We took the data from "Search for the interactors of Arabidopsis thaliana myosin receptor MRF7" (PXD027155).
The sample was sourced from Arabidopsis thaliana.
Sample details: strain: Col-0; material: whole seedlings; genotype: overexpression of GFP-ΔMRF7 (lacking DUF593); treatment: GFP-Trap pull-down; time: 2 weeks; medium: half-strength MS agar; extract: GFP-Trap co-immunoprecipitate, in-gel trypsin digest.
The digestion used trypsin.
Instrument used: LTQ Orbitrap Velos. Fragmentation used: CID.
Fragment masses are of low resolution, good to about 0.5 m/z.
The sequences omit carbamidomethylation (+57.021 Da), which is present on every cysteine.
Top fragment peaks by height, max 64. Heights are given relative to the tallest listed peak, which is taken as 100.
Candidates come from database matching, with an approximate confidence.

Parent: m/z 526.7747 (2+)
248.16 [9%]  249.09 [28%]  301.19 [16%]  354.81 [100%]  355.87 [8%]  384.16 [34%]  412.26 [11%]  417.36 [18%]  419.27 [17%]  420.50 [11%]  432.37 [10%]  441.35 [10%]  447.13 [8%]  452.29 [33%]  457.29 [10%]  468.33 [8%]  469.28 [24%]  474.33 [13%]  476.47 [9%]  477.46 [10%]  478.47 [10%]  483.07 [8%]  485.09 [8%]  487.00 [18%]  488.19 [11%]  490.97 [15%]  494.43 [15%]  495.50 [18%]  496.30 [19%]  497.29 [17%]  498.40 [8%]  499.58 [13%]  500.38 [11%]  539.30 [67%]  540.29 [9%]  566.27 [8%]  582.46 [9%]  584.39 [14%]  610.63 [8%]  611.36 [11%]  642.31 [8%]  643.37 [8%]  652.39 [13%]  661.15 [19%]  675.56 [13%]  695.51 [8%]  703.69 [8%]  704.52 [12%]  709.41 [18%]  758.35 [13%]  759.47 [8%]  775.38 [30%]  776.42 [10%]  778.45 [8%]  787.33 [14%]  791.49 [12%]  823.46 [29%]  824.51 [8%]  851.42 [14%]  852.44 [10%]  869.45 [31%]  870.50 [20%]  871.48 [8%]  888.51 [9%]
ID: QTNGLSGFTK
How sure: 99%
Modified residues: none; Molecular formula: C45H73N13O16; Theoretical neutral mass: 1051.5298 Da; Precursor mass error: +4.8 ppm; Matched intensity: 26%; Backbone bonds with an ion: 6 of 9; Protein match: 1-deoxy-D-xylulose-5-phosphate synthase, chloroplastic (DXS, Q38854); Protein positions: 166-175; Order not shown by the fragments: Q1-T2, G7-F8, T9-K10
Fragment assignments:
248.16 [9%][y2]  249.09 [28%][none]  301.19 [16%][none]  354.81 [100%][none]  355.87 [8%][none]  384.16 [34%][b4-NH3]  412.26 [11%][none]  417.36 [18%][none]  419.27 [17%][none]  420.50 [11%][none]  432.37 [10%][none]  441.35 [10%][none]  447.13 [8%][none]  452.29 [33%][y4]  457.29 [10%][none]  468.33 [8%][none]  469.28 [24%][none]  474.33 [13%][none]  476.47 [9%][none]  477.46 [10%][none]  478.47 [10%][none]  483.07 [8%][none]  485.09 [8%][none]  487.00 [18%][none]  488.19 [11%][none]  490.97 [15%][none]  494.43 [15%][none]  495.50 [18%][none]  496.30 [19%][b5-H2O]  497.29 [17%][none]  498.40 [8%][none]  499.58 [13%][none]  500.38 [11%][none]  539.30 [67%][y5]  540.29 [9%][y5 isotope]  566.27 [8%][none]  582.46 [9%][none]  584.39 [14%][none]  610.63 [8%][none]  611.36 [11%][none]  642.31 [8%][none]  643.37 [8%][none]  652.39 [13%][y6]  661.15 [19%][none]  675.56 [13%][none]  695.51 [8%][none]  703.69 [8%][none]  704.52 [12%][none]  709.41 [18%][y7]  758.35 [13%][none]  759.47 [8%][none]  775.38 [30%][none]  776.42 [10%][none]  778.45 [8%][none]  787.33 [14%][b8-H2O]  791.49 [12%][none]  823.46 [29%][y8]  824.51 [8%][y8 isotope]  851.42 [14%][none]  852.44 [10%][none]  869.45 [31%][none]  870.50 [20%][none]  871.48 [8%][none]  888.51 [9%][b9-H2O]